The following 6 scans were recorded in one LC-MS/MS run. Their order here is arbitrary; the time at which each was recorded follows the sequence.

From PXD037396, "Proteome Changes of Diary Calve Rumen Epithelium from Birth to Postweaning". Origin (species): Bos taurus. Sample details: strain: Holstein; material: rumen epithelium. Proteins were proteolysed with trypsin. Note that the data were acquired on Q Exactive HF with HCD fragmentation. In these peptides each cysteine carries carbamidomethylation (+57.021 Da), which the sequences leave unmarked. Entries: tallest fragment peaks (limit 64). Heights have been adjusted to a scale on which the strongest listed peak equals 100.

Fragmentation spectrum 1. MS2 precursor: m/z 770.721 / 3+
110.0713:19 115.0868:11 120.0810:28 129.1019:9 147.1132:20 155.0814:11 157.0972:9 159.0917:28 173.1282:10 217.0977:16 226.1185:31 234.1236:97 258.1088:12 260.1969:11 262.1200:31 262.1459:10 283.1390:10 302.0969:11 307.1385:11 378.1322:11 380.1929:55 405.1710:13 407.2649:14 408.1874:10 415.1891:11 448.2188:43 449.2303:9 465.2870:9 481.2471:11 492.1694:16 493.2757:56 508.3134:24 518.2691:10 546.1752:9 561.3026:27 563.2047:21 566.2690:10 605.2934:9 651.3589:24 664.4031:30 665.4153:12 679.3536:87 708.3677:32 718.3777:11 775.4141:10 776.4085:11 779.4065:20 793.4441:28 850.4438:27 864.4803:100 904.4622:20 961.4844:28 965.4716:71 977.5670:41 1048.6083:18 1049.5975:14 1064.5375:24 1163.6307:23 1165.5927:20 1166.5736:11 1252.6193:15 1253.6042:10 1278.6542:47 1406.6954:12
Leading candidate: IEHLWPQGPSTVDAAFLWDK
Estimated confidence: 99%
Ion assignments:
y1 +K	147.1132
y3 +WD	448.2188
y4 +L	561.3026
y5 +F	708.3677
y6 +A	779.4065
y7 +A	850.4438
y8 +D	965.4716
y9 +V	1064.5375
y10 +T	1165.5927
y11 +S	1252.6193
y13 +GP	1406.6954
b3 +IEH	380.1929
b4 +L	493.2757
b5 +W	679.3536
b6 +P	776.4085
b7 +Q	904.4622
b8 +G	961.4844
b8^2	481.2471
y1-H2O	129.1019
a5	651.3589
internal-GP	155.0814
internal-PQ	226.1185
internal-DAA	258.1088
internal-PQG	283.1390
internal-EHLW	566.2690
imm(H)	110.0713
imm(F)	120.0810
imm(W)	159.0917
Probable co-eluting peptide: NFDDAIAEGVTFIK, charge 2, m/z 770.39; its peaks: y2 260.1969, b2 262.1200, y3 407.2649, b4 492.1694, y4 508.3134, b5 563.2047, y6 664.4031, y7 793.4441, y8 864.4803, y9 977.5670, y10 1048.6083, y11 1163.6307, y12 1278.6542
Eluted at 53.7 min

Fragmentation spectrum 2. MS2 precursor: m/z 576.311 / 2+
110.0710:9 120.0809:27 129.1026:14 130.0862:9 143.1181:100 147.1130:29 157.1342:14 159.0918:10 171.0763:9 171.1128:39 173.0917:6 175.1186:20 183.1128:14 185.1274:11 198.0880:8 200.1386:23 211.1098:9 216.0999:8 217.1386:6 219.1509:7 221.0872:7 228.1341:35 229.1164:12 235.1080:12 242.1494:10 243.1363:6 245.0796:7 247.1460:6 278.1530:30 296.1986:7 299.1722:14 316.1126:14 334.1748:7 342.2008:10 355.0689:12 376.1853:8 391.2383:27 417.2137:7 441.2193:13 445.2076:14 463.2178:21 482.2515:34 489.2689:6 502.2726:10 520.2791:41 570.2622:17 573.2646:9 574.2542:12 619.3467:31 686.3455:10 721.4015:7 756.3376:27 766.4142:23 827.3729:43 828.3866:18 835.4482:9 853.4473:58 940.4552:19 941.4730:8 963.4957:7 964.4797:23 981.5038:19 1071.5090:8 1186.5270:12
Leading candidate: GLQSFVELMK
Estimated confidence: 99%
Ion assignments:
y1 +K	147.1130
y2 +M	278.1530
y3 +L	391.2383
y4 +E	520.2791
y5 +V	619.3467
y6 +F	766.4142
y7 +S	853.4473
y8 +Q	981.5038
b2 +GL	171.1128
b3 +Q	299.1722
y1-H2O	129.1026
y1-NH3	130.0862
y4-H2O	502.2726
y8-H2O	963.4957
y8-NH3	964.4797
y8-H2O^2	482.2515
a2	143.1181
internal-FV-CO	219.1509
internal-VE	229.1164
internal-SF	235.1080
internal-LQ	242.1494
internal-FV	247.1460
internal-SFV	334.1748
internal-VEL	342.2008
internal-FVE	376.1853
internal-SFVE	463.2178
internal-FVEL	489.2689
imm(F)	120.0809
Eluted at 52.4 min

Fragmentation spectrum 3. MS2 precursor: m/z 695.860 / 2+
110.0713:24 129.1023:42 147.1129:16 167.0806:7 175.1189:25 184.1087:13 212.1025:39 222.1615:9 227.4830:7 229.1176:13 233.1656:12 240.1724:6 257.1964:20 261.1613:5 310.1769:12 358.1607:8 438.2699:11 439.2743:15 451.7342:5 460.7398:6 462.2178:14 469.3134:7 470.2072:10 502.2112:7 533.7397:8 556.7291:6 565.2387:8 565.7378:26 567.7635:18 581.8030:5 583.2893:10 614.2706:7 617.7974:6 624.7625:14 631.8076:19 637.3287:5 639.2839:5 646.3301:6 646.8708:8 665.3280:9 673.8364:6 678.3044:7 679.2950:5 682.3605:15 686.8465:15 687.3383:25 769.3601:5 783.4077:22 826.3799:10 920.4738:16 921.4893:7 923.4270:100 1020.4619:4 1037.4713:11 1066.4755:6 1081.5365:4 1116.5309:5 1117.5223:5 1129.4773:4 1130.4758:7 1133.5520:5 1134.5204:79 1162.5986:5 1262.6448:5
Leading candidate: KKPNPGGELCYK
Estimated confidence: 99%
Ion assignments:
y1 +K	147.1129
y2 +Y	310.1769
y3 +C	470.2072
y4 +L	583.2893
y6 +GE	769.3601
y7 +G	826.3799
y8 +P	923.4270
y8^2	462.2178
y9 +N	1037.4713
y10 +P	1134.5204
y10^2	567.7635
y11^2 +K	631.8076
b2 +KK	257.1964
b10	1081.5365
y1-H2O	129.1023
y9-NH3	1020.4619
y10-H2O	1116.5309
b2-NH3	240.1724
p-H2O^2	686.8465
p-NH3^2	687.3383
internal-PN-CO	184.1087
internal-PN	212.1025
Eluted at 10.6 min

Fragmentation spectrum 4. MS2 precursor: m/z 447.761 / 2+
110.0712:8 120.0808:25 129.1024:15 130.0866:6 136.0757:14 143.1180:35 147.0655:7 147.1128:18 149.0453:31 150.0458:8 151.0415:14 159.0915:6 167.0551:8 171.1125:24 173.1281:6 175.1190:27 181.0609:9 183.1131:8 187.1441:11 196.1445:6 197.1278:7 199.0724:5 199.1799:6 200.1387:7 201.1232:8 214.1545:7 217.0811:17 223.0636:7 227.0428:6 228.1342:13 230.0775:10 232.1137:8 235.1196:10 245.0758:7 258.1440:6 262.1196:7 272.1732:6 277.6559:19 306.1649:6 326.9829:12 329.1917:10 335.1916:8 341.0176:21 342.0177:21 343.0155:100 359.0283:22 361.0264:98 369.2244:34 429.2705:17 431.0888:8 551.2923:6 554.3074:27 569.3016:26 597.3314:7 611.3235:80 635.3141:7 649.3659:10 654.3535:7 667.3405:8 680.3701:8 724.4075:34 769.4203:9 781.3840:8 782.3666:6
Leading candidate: GLLGPQGPR
Estimated confidence: 99%
Ion assignments:
y1 +R	175.1190
y2 +P	272.1732
y3 +G	329.1917
y5 +PQ	554.3074
y5^2	277.6559
y6 +G	611.3235
y6^2	306.1649
y7 +L	724.4075
b2 +GL	171.1125
a2	143.1180
Probable co-eluting peptide: GAVDGGLSIPHSTK, charge 3, m/z 446.90; its peaks: y1 147.1128, b3 228.1342, y3 335.1916, y5 569.3016, y7 769.4203
Eluted at 21.7 min

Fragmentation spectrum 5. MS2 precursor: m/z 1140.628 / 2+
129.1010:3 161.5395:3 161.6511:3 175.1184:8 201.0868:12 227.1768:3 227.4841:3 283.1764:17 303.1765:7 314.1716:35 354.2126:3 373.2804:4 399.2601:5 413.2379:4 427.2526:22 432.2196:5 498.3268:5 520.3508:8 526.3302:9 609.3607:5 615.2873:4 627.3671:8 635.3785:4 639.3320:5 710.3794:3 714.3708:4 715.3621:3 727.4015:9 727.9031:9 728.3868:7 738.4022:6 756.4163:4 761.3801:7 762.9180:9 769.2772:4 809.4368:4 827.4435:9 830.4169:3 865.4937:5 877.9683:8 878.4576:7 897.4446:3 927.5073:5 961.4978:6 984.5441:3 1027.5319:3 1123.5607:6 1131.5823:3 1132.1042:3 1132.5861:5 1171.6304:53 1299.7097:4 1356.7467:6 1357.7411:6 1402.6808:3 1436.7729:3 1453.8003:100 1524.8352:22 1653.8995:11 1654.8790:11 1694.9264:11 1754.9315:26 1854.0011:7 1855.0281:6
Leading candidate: AELLVTEAPGKPITVTVEEQR
Estimated confidence: 99%
Ion assignments:
y1 +R	175.1184
y2 +Q	303.1765
y3 +E	432.2196
y6 +TVE	761.3801
y8 +TV	961.4978
y10 +PI	1171.6304
y11 +K	1299.7097
y12 +G	1356.7467
y13 +P	1453.8003
y13^2	727.4015
y14 +A	1524.8352
y14^2	762.9180
y15 +E	1653.8995
y16 +T	1754.9315
y16^2	877.9683
y17 +V	1854.0011
y17^2	927.5073
b2 +AE	201.0868
b3 +L	314.1716
b4 +L	427.2526
b5 +V	526.3302
b6 +T	627.3671
b7 +E	756.4163
b8 +A	827.4435
y13-NH3	1436.7729
b6-H2O	609.3607
b7-H2O	738.4022
b8-H2O	809.4368
a4	399.2601
a5	498.3268
p-NH3^2	1132.1042
internal-LL	227.1768
internal-PGK	283.1764
internal-APGK	354.2126
y13^2+i	727.9031
y12+i	1357.7411
Eluted at 42.4 min

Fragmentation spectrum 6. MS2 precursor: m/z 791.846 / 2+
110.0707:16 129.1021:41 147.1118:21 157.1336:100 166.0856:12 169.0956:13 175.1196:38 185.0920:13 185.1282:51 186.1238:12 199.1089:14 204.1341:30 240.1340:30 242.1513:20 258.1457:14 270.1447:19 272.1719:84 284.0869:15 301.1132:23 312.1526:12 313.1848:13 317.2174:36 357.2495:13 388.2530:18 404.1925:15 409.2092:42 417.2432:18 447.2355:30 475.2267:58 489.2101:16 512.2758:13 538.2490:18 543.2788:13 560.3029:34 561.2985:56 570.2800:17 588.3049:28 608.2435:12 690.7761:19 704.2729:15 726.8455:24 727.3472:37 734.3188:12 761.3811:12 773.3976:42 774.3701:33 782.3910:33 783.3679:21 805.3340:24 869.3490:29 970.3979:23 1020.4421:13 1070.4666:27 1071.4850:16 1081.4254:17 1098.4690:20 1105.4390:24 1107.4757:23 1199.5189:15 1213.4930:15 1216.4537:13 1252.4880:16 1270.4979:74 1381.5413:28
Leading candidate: ALQGDQTSDEEKDF
Estimated confidence: 99%
Ion assignments:
y1 +F	166.0856
y3 +KD	409.2092
y4 +E	538.2490
y7 +SDE	869.3490
y8 +T	970.3979
y9 +Q	1098.4690
y10 +D	1213.4930
y11 +G	1270.4979
b2 +AL	185.1282
b3 +Q	313.1848
y9-NH3	1081.4254
y11-H2O	1252.4880
y12-NH3	1381.5413
y12-H2O^2	690.7761
b8-H2O	783.3679
a2	157.1336
internal-QGD	301.1132
Eluted at 21.4 min